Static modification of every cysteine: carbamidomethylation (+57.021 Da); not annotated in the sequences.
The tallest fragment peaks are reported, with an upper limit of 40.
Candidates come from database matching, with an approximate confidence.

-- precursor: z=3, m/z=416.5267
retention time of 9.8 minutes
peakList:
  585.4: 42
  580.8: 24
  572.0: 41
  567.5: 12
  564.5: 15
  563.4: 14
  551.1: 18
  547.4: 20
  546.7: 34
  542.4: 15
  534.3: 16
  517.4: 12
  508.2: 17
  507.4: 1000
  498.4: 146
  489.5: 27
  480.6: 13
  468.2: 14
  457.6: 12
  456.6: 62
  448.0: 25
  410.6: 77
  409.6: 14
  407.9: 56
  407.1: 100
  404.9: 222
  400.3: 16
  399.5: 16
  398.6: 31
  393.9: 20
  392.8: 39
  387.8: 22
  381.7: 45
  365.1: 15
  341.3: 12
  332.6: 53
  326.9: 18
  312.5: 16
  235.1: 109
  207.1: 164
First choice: SFTQAQEDGHK 0.99
Modifications: none | Molecular formula: C52H78N16O20 | Monoisotopic mass: 1246.5578 Da | Error: +0.4 ppm | Matched intensity: 58% | Backbone bonds with an ion: 4 of 10 | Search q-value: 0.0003 | Protein: Ketol-acid reductoisomerase (NADP(+)) (ilvC, P37253) | Neutral mass: 1246.558 Da | Residues whose order the peaks leave open: T3-Q4, A5-Q6, E7-K11
Annotated peaks: 207.1 [a2+]; 235.1 [b2+]; 392.8 [y7++]; 498.4 [y9-H2O++]; 507.4 [y9++]; 580.8 [y10++]; 585.4 [y5+]

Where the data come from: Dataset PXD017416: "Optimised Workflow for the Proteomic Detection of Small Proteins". The sample was obtained from Bacillus subtilis subsp. subtilis str. 168. Experimental condition: strain: 168 trp+; material: cells (intracellular proteins); extract: Lys-C digest; method: LTQ Orbitrap Elite, CID. The data were collected using CID fragmentation. The fragment scans are low resolution (about ±0.5 m/z).